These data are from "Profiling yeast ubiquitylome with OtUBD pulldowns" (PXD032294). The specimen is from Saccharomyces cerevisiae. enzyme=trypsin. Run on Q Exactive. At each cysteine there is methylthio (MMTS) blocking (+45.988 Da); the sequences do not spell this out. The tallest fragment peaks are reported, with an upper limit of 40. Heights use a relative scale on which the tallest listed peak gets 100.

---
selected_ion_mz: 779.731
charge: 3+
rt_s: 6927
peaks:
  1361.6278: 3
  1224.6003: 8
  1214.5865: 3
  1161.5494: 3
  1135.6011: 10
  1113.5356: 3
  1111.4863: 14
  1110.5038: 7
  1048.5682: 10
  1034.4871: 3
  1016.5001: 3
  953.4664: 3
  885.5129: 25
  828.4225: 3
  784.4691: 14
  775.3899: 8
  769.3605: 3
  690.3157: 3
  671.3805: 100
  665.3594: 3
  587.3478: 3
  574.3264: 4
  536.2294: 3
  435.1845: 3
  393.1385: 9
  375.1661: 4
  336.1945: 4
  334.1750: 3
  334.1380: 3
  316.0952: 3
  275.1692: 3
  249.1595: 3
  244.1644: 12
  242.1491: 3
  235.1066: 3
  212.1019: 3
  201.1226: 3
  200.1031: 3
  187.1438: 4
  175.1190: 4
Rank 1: NPYSDLKDPATSYTLPTINAR, probability 99%
Mods: none
Molecular formula: C103H161N27O35
Monoisotopic mass: 2336.1648 Da
Cleavages seen: 10 of 20
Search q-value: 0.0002
Protein's organism: Saccharomyces cerevisiae
Precursor neutral mass: 2336.171 Da
Stretches of unproven order: N1-P2, S4-L6, K7-T11, T17-A20
Annotated peaks:
  175.1190 y1
  212.1019 b2
  336.1945 y6^2
  375.1661 b3
  574.3264 y5
  671.3805 y6
  690.3157 b6
  784.4691 y7
  885.5129 y8
  1048.5682 y9
  1135.6011 y10